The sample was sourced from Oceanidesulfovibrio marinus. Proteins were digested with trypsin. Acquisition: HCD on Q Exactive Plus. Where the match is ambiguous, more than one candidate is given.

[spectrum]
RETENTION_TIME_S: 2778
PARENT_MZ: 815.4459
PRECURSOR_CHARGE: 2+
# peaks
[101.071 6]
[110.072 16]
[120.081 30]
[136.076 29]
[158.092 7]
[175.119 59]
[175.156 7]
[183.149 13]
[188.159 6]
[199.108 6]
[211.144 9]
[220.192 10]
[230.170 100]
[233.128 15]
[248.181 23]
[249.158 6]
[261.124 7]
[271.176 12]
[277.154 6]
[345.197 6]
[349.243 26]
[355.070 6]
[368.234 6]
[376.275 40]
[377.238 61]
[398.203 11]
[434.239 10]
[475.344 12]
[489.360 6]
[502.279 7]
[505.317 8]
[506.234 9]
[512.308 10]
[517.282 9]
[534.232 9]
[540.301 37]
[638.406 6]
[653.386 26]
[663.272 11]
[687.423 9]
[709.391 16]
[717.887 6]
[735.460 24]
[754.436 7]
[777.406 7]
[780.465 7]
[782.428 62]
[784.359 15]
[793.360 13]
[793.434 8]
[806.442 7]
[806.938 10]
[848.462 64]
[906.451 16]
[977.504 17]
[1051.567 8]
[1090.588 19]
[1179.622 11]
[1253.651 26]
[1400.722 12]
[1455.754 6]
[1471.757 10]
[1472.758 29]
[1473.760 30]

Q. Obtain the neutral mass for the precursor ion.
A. The calculation (m/z − 1.00728) × 2 returns 1628.877 Da.

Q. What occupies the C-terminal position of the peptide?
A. Arginine, i.e. R.

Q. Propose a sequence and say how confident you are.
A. [TMT6plex]-FYLEPTAQYLR
ID confidence: confident
Lower-ranked matches: none

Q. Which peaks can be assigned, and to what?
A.
* 230.170 = tag ion
* 848.462 = y7+
* 782.428 = b4+
* 377.238 = b1+
* 175.119 = y1+
* 540.301 = b2+
* 120.081 = immonium F
* 136.076 = immonium Y
* 349.243 = a1+
* 1253.651 = y10+
* 653.386 = b3+
* 1090.588 = y9+
* 977.504 = y8+
* 271.176 = y2-NH3+
* 398.203 = internal PTAQ
* 1179.622 = b8+
* 434.239 = y3-NH3+
* 806.938 = prec-NH3++
* 512.308 = a2+
* 1051.567 = b7+
* 754.436 = a4+
* 158.092 = y1-NH3+
* 806.442 = prec-H2O++
* 199.108 = internal PT
* 249.158 = internal YL-CO
* 101.071 = immonium Q
* 277.154 = internal YL